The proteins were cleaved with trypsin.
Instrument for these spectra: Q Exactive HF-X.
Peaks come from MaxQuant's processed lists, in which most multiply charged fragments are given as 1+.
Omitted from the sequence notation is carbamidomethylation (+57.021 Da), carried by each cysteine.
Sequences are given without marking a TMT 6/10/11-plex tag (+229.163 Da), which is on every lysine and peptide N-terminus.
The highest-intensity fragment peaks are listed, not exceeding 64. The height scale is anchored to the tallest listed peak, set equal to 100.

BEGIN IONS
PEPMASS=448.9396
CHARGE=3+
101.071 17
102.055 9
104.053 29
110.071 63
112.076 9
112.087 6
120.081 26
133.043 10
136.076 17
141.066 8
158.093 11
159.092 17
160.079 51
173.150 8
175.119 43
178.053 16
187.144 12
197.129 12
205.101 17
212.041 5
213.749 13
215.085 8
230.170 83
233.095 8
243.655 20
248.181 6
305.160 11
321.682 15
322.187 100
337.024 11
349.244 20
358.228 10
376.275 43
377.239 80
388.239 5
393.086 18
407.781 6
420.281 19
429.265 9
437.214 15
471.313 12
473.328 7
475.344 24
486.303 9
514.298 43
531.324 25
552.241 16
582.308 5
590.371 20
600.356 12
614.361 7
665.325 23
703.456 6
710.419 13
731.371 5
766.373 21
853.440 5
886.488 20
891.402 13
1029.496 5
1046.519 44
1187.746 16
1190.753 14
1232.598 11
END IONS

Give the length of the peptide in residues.
Length: 7 residues.

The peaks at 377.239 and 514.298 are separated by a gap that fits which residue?
Here the gap is 137.059, a match for histidine (H) with its residue mass of 137.059.

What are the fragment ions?
101.07 imm Q; 110.07 imm H; 120.08 imm F; 230.17 tag ion; 321.68 b3(2+); 349.24 a1; 376.28 y1; 377.24 b1; 475.34 y2; 486.30 a2; 514.30 b2; 590.37 y3; 614.36 a3; 703.46 y4; 853.44 b5-NH3

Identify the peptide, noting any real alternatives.
FHQLDVK, secure